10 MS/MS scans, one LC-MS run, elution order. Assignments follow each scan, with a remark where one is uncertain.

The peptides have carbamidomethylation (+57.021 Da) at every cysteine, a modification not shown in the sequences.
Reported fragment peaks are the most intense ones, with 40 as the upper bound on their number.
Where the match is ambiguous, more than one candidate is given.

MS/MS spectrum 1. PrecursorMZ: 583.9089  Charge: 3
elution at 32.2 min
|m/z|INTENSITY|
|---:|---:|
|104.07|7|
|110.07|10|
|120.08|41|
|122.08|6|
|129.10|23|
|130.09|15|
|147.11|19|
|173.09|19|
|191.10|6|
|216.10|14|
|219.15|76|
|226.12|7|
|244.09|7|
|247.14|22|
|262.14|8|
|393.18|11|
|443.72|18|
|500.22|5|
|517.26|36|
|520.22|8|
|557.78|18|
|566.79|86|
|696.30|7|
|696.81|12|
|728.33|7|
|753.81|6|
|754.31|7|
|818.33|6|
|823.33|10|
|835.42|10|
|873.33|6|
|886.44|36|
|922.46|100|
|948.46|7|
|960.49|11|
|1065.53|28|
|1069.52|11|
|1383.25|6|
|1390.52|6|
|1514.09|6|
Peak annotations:
y1 +K	147.11
y2 +D	262.14
y3 +M	393.18
y7	873.33
y11++	696.30
y12++ +D	753.81
y13++ +E	818.33
b2 +NE	244.09
y1-H2O	129.10
y1-NH3	130.09
a2	216.10
imm(H)	110.07
y12++ isotope	754.31
Candidate sequences: {"NEDQRPHDYSDMDK": 0.90}
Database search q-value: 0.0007 | Measured neutral mass: 1748.705 Da

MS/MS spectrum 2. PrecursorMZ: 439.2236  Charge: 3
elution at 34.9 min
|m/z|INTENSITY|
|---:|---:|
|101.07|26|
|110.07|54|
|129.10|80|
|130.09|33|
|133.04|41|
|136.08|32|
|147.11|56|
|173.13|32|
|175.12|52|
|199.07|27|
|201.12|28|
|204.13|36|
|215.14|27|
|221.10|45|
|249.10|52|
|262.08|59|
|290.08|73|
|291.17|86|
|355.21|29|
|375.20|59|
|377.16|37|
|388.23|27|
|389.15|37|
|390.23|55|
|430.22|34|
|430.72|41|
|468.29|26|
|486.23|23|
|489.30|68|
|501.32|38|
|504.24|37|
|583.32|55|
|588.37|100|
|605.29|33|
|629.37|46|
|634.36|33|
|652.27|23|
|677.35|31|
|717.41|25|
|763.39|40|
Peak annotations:
y1 +R	175.12
y3 +AE	375.20
y4 +E	504.24
y5 +T	605.29
b3 +RPT	355.21
b4 +L	468.29
b5 +D	583.32
y4-H2O	486.23
imm(Q)	101.07
Candidate sequences: {"RPTLDQTEAER": 0.99}
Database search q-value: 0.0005 | Measured neutral mass: 1314.649 Da

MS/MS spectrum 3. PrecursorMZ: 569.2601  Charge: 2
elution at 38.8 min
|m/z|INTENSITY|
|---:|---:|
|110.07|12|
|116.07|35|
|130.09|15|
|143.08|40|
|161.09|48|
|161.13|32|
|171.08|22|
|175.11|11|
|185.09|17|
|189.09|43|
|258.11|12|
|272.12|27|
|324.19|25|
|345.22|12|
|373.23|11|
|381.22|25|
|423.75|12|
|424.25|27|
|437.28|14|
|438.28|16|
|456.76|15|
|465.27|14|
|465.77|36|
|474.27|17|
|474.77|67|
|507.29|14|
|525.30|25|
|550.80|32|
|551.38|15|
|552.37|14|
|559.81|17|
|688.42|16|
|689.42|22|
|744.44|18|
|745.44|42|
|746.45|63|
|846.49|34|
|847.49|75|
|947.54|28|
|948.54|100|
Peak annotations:
y1-NH3	130.09
Candidate sequences: {"MDESEQTGLK": 0.60, "none of these": 0.40}
Measured neutral mass: 1136.506 Da

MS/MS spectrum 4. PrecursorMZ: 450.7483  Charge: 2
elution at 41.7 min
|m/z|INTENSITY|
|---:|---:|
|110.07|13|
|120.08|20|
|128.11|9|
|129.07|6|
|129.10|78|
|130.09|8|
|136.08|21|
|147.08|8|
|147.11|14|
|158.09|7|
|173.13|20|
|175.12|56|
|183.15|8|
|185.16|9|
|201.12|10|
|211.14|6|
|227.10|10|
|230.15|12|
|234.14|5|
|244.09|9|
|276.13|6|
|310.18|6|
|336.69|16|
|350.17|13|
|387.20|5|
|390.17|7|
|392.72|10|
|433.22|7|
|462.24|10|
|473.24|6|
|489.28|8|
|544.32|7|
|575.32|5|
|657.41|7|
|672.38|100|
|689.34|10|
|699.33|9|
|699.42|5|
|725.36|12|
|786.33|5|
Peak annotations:
y1 +R	175.12
y4 +LSN	489.28
y6 +PL	699.42
y1-NH3	158.09
Candidate sequences: {"NSPLLSNR": 0.90}
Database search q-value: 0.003 | Measured neutral mass: 899.482 Da

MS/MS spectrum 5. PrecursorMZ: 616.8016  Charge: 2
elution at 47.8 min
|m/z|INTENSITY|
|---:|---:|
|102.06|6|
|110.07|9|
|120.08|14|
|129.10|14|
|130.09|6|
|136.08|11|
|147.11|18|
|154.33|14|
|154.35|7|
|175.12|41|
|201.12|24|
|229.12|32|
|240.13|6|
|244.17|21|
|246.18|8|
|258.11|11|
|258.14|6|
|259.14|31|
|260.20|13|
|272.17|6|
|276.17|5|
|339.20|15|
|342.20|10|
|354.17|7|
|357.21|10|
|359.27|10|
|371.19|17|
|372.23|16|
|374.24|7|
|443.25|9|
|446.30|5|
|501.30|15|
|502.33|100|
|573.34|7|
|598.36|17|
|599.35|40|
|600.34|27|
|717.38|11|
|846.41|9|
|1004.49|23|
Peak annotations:
y1 +K	147.11
y2 +I	260.20
y3 +N	374.24
y6 +VDE	717.38
y9 +SAE	1004.49
b2 +VE	229.12
y1-H2O	129.10
y1-NH3	130.09
y3-NH3	357.21
a2	201.12
imm(E)	102.06
Candidate sequences: {"VESAEVDENIK": 0.99}
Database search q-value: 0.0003 | Measured neutral mass: 1231.589 Da

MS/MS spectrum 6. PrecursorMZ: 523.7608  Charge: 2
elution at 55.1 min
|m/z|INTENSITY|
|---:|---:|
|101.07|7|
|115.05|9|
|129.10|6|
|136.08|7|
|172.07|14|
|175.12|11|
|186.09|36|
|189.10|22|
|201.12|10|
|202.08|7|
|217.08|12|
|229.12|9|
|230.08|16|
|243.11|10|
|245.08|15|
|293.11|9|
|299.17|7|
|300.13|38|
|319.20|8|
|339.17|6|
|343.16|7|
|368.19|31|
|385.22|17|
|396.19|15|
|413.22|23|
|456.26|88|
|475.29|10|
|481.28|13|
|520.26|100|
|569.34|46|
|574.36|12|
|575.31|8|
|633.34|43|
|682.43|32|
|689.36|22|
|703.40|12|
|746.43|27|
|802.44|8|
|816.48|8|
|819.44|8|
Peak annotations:
y1 +R	175.12
y6	689.36
y7 +I	802.44
b2 +DE	245.08
a2	217.08
Candidate sequences: {"DEINAEISR": 0.90}
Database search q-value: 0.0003 | Measured neutral mass: 1045.507 Da

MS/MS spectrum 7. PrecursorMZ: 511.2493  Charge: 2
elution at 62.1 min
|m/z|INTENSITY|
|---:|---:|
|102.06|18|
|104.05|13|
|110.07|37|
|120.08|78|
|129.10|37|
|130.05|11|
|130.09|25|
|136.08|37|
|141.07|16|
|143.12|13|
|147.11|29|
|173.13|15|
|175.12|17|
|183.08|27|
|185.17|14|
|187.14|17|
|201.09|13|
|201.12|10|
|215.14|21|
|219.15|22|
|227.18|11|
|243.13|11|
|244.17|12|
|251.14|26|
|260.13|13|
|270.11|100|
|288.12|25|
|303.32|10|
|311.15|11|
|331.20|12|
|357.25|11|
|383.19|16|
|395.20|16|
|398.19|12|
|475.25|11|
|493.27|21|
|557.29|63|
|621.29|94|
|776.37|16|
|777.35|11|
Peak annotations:
y1 +K	147.11
y3 +TM[Oxidation]	395.20
y5 +PE	621.29
y5++	311.15
b1 +[Acetyl]-S	130.05
b2 +A	201.09
b3 +S	288.12
y1-H2O	129.10
y1-NH3	130.09
y3-CH4SO	331.20
y5-CH4SO	557.29
b2-H2O	183.08
b3-H2O	270.11
b4-H2O	383.19
a1	102.06
a3	260.13
internal SI-CO	173.13
internal SI	201.12
imm(M)	104.05
Candidate sequences: {"[Acetyl]-SASIPETM[Oxidation]K": 0.99}
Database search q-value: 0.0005 | Measured neutral mass: 1020.484 Da

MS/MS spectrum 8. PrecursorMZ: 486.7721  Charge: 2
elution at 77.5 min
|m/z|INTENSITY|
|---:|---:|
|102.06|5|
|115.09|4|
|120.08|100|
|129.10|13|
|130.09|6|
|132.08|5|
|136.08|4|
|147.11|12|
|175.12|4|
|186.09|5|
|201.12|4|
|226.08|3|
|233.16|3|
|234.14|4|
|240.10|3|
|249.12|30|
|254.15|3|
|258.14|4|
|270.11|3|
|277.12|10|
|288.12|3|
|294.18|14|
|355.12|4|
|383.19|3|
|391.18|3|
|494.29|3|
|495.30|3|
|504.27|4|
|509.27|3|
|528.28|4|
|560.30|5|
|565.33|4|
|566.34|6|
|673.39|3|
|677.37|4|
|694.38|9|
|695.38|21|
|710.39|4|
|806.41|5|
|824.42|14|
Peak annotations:
y1 +K	147.11
y5	560.30
y6 +I	673.39
y1-H2O	129.10
y1-NH3	130.09
b7-H2O	694.38
Candidate sequences: {"ADLIDLANK": 0.90}
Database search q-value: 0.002 | Measured neutral mass: 971.530 Da

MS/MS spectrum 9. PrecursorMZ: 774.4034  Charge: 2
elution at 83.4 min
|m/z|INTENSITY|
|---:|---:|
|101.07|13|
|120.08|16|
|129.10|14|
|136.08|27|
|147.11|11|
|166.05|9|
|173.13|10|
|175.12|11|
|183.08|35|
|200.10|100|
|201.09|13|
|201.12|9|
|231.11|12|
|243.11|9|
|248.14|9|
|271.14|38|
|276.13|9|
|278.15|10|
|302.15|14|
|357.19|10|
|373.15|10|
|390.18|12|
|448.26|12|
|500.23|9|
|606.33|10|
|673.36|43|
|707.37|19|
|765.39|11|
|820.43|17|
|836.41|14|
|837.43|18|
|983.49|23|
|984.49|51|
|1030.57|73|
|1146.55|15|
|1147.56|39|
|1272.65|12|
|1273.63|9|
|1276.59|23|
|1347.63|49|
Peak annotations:
y1 +R	175.12
y6	673.36
y7 +F	820.43
y9 +PL	1030.57
b2 +QF	276.13
b3 +N	390.18
b10	1146.55
b3-NH3	373.15
b4-H2O	500.23
a1	101.07
a2	248.14
p-H2O++	765.39
imm(F)	120.08
Candidate sequences: {"QFNQPLFPSSQVR": 0.99}
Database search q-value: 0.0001 | Measured neutral mass: 1546.792 Da

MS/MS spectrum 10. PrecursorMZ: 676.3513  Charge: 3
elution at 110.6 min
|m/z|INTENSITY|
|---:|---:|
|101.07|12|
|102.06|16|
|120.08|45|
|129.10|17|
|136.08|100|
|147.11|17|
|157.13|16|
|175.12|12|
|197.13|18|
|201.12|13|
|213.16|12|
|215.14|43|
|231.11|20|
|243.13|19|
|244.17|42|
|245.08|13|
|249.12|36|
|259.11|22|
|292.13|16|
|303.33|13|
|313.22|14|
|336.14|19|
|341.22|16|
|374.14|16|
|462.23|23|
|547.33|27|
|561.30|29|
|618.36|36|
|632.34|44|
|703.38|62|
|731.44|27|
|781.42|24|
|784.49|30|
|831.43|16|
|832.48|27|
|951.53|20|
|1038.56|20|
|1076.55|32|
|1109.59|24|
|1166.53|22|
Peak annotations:
y1 +R	175.12
y4 +DTA	462.23
y5 +V	561.30
y6 +A	632.34
y7 +A	703.38
y8 +Q	831.43
y11 +GDY	1166.53
a2	157.13
a3	244.17
imm(Q)	101.07
imm(Y)	136.08
Candidate sequences: {"LASTLVYLGDYQAAVDTAR": 0.90}
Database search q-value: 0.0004 | Measured neutral mass: 2026.032 Da

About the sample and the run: Proteins were proteolysed with trypsin. Method used for fragmentation: HCD.